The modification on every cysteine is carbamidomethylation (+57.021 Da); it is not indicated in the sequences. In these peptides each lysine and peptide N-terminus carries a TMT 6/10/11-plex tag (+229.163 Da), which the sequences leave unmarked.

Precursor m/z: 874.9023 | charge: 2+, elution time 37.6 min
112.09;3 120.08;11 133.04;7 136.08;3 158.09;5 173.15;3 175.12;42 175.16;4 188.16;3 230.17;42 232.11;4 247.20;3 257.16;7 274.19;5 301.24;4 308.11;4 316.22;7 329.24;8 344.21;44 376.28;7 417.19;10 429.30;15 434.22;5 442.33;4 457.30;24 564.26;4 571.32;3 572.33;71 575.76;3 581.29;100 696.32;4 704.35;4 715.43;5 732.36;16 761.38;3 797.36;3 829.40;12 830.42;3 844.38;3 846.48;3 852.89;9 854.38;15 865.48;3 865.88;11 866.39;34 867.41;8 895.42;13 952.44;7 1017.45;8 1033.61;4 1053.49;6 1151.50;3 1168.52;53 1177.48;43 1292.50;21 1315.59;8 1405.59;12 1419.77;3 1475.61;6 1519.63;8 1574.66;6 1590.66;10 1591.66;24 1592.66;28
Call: NIDCYGTDFCVR - firm
PTMs: only the fixed ones | Calculated monoisotopic mass: 1747.7861 Da | Precursor mass error: +2.3 ppm | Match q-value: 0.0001 | Protein: Leukocyte receptor cluster member 4 (Mboat7, B5DFK0) | Residues: 301-312 | Species: Rattus norvegicus | Neutral mass: 1747.790 Da
Peak assignments:
112.09;3(immonium R-NH3) 120.08;11(immonium F) 133.04;7(immonium C(cam)) 136.08;3(immonium Y) 158.09;5(y1-NH3) 173.15;3(none) 175.12;42(y1) 175.16;4(none) 188.16;3(none) 230.17;42(whole tag) 232.11;4(none) 247.20;3(none) 257.16;7(y2-NH3) 274.19;5(y2) 301.24;4(none) 308.11;4(FC internal) 316.22;7(a1) 329.24;8(none) 344.21;44(b1) 376.28;7(none) 417.19;10(y3-NH3) 429.30;15(a2) 434.22;5(y3) 442.33;4(none) 457.30;24(b2) 564.26;4(y4-NH3) 571.32;3(none) 572.33;71(b3) 575.76;3(none) 581.29;100(y4) 696.32;4(y5) 704.35;4(none) 715.43;5(none) 732.36;16(b4) 761.38;3(none) 797.36;3(y6) 829.40;12(none) 830.42;3(none) 844.38;3(none) 846.48;3(none) 852.89;9(none) 854.38;15(y7) 865.48;3(none) 865.88;11(none) 866.39;34(parent-NH3^2) 867.41;8(none) 895.42;13(b5) 952.44;7(b6) 1017.45;8(y8) 1033.61;4(none) 1053.49;6(b7) 1151.50;3(none) 1168.52;53(b8) 1177.48;43(y9) 1292.50;21(y10) 1315.59;8(b9) 1405.59;12(y11) 1419.77;3(none) 1475.61;6(b10) 1519.63;8(none) 1574.66;6(none) 1590.66;10(none) 1591.66;24(none) 1592.66;28(none)

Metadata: The biological material was derived from Rattus norvegicus. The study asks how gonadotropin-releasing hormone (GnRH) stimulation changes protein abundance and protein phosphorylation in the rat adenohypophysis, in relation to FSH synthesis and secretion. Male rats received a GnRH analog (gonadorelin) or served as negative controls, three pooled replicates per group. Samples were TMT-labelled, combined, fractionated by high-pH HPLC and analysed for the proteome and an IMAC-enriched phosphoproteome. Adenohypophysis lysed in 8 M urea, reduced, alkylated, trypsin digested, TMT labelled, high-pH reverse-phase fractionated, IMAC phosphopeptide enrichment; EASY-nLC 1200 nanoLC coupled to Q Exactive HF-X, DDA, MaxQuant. Sample details: material: adenohypophysis; multiplexed conditions: negative control and GnRH (gonadorelin) treated. The proteins were cleaved with trypsin. Fragmentation method: HCD.